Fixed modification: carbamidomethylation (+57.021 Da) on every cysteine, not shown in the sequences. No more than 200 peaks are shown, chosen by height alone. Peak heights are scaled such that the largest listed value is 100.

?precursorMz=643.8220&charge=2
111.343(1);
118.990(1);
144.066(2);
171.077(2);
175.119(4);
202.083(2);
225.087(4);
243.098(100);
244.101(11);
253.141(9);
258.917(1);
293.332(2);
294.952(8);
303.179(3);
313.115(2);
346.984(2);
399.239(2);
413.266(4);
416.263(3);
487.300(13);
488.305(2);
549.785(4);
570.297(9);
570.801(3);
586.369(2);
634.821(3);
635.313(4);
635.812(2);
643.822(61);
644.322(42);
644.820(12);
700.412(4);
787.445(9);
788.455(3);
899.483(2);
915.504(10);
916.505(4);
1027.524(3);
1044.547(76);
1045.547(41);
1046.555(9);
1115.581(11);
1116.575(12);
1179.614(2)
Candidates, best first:
  (ac)-EAEQSNVALQR (prob. 0.99)
PTMs: acetylation on the N-terminus
Formula: C52H87N17O21
Theoretical neutral mass: 1285.6262 Da
Precursor error: +2.5 ppm
Backbone bonds with an ion: 10 of 10
Observed mass: 1285.629 Da
Order taken from the database: none
Annotation: 175.119: y1, 303.179: y2, 416.263: y3, 487.300: y4, 586.369: y5, 700.412: y6, 787.445: y7, 915.504: y8, 1044.547: y9, 1115.581: y10, 243.098: b2, 399.239: y3-NH3, 1027.524: y9-NH3, 549.785: y10-NH3 2+, 225.087: b2-H2O, 144.066: a1, 634.821: parent-H2O 2+, 635.313: parent-NH3 2+, 643.822: parent 2+, 202.083: int SN, 244.101: b2 iso1, 488.305: y4 iso1, 635.812: parent-NH3 2+ iso1, 644.322: parent 2+ iso1, 644.820: parent 2+ iso2, 788.455: y7 iso1, 916.505: y8 iso1, 1045.547: y9 iso1, 1046.555: y9 iso2, 1116.575: y10 iso1

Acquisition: The sample was prepared from Homo sapiens. Proteolysis: trypsin. Method used for fragmentation: HCD.